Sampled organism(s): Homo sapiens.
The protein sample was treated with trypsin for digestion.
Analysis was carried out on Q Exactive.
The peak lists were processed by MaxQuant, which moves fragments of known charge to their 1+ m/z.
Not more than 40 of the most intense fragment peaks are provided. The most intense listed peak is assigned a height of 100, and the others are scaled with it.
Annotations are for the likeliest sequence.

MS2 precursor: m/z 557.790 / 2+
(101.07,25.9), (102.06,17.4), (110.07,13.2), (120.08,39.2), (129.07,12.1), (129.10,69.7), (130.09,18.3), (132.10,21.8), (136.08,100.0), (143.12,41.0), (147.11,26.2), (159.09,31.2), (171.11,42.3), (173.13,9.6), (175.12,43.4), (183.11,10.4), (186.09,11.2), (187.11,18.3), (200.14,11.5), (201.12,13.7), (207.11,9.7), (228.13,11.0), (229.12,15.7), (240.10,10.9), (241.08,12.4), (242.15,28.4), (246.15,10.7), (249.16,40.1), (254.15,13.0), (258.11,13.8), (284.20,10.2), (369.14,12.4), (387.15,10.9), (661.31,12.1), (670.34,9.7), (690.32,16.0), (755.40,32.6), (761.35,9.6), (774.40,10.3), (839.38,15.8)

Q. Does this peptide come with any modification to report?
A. No, none to report.

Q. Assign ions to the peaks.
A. 171.11 (b2) | 143.12 (a2) | 101.07 (immonium Q) | 132.10 (y1) | 102.06 (immonium E) | 229.12 (y2-NH3) | 228.13 (y2-H2O) | 246.15 (y2) | 284.20 (b3) | 670.34 (b6)

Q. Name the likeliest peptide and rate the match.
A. AVLQEEQANL
Confidence: 99%